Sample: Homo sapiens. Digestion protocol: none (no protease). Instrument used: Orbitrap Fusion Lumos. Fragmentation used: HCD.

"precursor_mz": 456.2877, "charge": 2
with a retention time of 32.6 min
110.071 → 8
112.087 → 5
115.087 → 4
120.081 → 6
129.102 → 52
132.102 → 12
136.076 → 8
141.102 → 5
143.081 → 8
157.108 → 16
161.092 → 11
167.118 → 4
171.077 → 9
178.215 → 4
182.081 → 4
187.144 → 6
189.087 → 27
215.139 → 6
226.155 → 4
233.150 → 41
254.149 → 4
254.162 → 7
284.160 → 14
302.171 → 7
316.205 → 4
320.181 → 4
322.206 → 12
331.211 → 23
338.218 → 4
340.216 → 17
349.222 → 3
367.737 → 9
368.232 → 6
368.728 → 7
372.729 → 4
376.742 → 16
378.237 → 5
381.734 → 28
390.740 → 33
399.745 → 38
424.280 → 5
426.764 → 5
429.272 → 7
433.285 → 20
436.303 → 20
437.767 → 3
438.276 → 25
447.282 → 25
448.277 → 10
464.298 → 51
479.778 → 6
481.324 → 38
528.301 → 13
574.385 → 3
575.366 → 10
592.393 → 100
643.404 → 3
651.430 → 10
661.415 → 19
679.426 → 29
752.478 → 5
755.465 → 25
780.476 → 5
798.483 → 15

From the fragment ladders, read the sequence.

For the precursor at m/z 456.2877 in charge state 2+, the neutral mass is 910.561 Da.

From the C-terminus, the y series, with water plus one proton (19.018) as its origin:
y1 132.102: +113.084 = L/I
y2 233.150: +101.048 = T
y3 320.181: +87.031 = S
y4 448.277: +128.096 = K
y? 755.465: +307.188 = a gap of unknown composition
Spacing between the final y ion and MH+: 156.10 = R

b ladder from the N-terminus, baseline proton = 1.007:
b2 254.162: +253.155 = maybe P + R; order not shown
b4 464.298: +210.136 = maybe L/I + P; order not shown
b5 592.393: +128.095 = K
b6 679.426: +87.033 = S
b7 780.476: +101.050 = T
Taking water and the last b ion from MH+ leaves 113.08 = L/I

Given the precursor mass, the b ion at 254.162 and the y ion at 755.465 break bonds that are 97.05 apart: P

The steps fix RP<210.136>KSTL, where a mass stands for residues that they leave open. Leu and Ile weigh the same, so both are written L.

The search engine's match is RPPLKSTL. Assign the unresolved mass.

PL weighs 210.137, for the gap of 210.136.
Calculated mass 910.560 Da; observed 910.561 Da.

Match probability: 99%
Matched peaks: 112.087 Imm-R-NH3; 132.102 y1; 161.092 internal ST-CO; 171.077 internal ST-H2O; 189.087 internal ST; 215.139 y2-H2O; 233.150 y2; 254.162 b2; 302.171 y3-H2O; 320.181 y3; 331.211 b6-H2O^2+; 340.216 b6^2+; 378.237 y7^2+; 381.734 b7-H2O^2+; 390.740 b7^2+; 436.303 a4; 447.282 precursor-H2O^2+; 448.277 y4; 464.298 b4; 574.385 b5-H2O; 575.366 b5-NH3; 592.393 b5; 651.430 a6; 661.415 b6-H2O; 679.426 b6; 752.478 a7; 755.465 y7; 780.476 b7